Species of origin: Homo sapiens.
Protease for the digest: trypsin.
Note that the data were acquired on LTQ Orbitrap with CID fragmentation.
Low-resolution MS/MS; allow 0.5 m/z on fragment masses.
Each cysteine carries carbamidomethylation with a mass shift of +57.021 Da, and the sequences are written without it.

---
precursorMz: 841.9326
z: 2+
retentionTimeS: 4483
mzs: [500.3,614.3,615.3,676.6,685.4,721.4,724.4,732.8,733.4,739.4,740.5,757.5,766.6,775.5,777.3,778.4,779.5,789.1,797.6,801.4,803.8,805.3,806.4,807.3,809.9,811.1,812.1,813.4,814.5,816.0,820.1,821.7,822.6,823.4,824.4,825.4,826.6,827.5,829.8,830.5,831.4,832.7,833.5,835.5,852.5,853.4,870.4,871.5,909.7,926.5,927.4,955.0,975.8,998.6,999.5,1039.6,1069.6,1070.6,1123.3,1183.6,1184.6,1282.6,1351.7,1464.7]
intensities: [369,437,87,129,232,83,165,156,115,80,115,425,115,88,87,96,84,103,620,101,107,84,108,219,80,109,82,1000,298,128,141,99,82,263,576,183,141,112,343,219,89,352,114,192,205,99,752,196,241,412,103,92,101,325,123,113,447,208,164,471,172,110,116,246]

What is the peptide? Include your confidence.
GTLEDQIIQANPALEA (secure, 99%)

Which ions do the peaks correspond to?
mz,ion
500.3,y5
614.3,y6
615.3,y6 isotope
685.4,y7
739.4,b7-H2O
757.5,b7
813.4,y8
814.5,y8 isotope
832.7,precursor-H2O++
852.5,b8-H2O
853.4,b8-H2O isotope
870.4,b8
871.5,b8 isotope
926.5,y9
927.4,y9 isotope
998.6,b9
999.5,b9 isotope
1039.6,y10
1069.6,b10
1070.6,b10 isotope
1183.6,b11
1184.6,b11 isotope
1282.6,y12
1351.7,b13
1464.7,b14

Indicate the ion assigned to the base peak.
The peak at m/z 813.4 is the ion y8, which here means the last 8 residues (QANPALEA), charge 1+.

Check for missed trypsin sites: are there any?
The peptide contains none.

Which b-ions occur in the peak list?
b7, b8, b9, b10, b11, b13 and b14.